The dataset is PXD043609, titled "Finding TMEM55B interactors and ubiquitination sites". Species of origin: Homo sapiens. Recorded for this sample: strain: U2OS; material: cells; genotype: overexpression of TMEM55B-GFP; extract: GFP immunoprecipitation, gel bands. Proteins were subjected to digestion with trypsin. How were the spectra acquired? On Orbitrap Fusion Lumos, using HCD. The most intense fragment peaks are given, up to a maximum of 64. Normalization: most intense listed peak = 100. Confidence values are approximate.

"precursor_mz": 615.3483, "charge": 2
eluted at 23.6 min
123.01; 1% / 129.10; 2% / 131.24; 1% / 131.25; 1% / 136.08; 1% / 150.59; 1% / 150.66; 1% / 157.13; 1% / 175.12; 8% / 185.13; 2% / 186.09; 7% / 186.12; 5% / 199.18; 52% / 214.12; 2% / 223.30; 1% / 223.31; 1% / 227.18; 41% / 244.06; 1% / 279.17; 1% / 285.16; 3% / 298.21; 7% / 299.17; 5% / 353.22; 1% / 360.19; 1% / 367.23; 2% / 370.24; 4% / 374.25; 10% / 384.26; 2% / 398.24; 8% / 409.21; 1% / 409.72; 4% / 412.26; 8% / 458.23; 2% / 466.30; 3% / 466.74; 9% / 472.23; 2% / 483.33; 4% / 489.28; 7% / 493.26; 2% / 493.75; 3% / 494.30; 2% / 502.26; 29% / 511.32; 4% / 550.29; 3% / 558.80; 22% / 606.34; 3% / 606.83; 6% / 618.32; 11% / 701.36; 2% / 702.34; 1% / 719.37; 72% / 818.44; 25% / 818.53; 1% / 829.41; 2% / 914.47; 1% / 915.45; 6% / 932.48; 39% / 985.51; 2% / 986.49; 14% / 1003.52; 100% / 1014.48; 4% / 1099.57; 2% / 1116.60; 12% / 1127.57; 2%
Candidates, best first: {"ILANVTEDAKR": "99%"}
Mods: none
Elemental formula: C52H92N16O18
Calculated mass: 1228.6776 Da
Intensity explained: 94%
Bonds covered: 9 of 10
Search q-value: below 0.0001
Protein: E3 ubiquitin-protein ligase RNF213 (RNF213, Q63HN8)
Order not fixed by the main ion series: A9-K10
Labelled peaks: int LA-CO 157.13, y1 175.12, int LA 185.13, int AN 186.09, int NV-CO 186.12, a2 199.18, int NV 214.12, b2 227.18, int ANV 285.16, b3 298.21, int LAN 299.17, y6++ 360.19, y3 374.25, a4 384.26, int LANV 398.24, y7++ 409.72, b4 412.26, y8-NH3++ 458.23, y8++ 466.74, a5 483.33, y4 489.28, y9-H2O++ 493.26, y9-NH3++ 493.75, b5-NH3 494.30, y9++ 502.26, b5 511.32, y10-NH3++ 550.29, y10++ 558.80, p-H2O++ 606.34, p-NH3++ 606.83, y5 618.32, y6-H2O 701.36, y6-NH3 702.34, y6 719.37, y7 818.44, y8-H2O 914.47, y8-NH3 915.45, y8 932.48, y9-H2O 985.51, y9-NH3 986.49, y9 1003.52, y10-NH3 1099.57, y10 1116.60